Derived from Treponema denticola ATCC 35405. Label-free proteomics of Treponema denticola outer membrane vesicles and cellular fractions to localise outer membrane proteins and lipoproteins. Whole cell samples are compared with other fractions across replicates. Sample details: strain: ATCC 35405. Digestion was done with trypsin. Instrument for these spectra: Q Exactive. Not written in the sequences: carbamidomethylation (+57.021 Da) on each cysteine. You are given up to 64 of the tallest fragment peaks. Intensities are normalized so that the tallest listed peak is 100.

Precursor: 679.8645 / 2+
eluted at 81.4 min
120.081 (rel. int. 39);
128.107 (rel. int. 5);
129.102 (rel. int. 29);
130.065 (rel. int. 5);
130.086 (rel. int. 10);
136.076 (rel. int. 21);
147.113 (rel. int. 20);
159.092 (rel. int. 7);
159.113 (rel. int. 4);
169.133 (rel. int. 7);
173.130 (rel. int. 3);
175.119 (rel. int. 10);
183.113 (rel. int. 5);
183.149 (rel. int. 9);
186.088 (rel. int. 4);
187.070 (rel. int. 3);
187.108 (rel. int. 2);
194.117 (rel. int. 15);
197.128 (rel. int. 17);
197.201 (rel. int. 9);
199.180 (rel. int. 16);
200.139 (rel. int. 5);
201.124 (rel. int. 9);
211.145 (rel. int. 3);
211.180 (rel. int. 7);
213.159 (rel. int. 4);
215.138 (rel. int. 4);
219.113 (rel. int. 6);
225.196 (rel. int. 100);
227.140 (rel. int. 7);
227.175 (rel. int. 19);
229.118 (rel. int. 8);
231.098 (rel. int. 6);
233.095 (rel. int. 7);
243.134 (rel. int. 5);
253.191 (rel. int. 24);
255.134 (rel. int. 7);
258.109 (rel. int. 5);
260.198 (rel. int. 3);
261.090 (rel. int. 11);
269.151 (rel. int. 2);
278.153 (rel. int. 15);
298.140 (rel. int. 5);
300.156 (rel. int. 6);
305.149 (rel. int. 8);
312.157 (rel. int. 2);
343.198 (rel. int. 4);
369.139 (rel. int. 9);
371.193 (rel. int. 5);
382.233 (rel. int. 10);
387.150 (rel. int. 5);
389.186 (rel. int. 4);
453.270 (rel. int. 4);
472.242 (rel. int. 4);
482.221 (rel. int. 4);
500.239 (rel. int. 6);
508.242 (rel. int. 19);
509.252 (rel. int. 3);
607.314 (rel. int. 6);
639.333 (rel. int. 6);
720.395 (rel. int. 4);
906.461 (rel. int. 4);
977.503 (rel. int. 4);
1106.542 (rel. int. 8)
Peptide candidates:
- (+26.02)-IIEAADLVTEMK (high, 90%)
Mods: an acetaldehyde adduct on the N-terminus
Error: -1.4 ppm
Share of listed intensity explained: 46%
Protein: corrinoid adenosyltransferase (cobO, Q73R81)
Protein positions: 142-153
Species: Treponema denticola
Residues the ladder does not order: I1-I2, A5-D6, T9-E10
What each peak is: a2 = 225.196, y1-H2O = 129.102, b2 = 253.191, y1 = 147.113, y4 = 508.242, y2 = 278.153, y1-NH3 = 130.086, b3 = 382.233, y10 = 1106.542, int. ADL = 300.156, b6 = 639.333, y5 = 607.314, int. AAD = 258.109, int. EAAD = 387.150, int. AADL = 371.193, b4 = 453.270, y9 = 977.503, y3-H2O = 389.186, y6 = 720.395, y8 = 906.461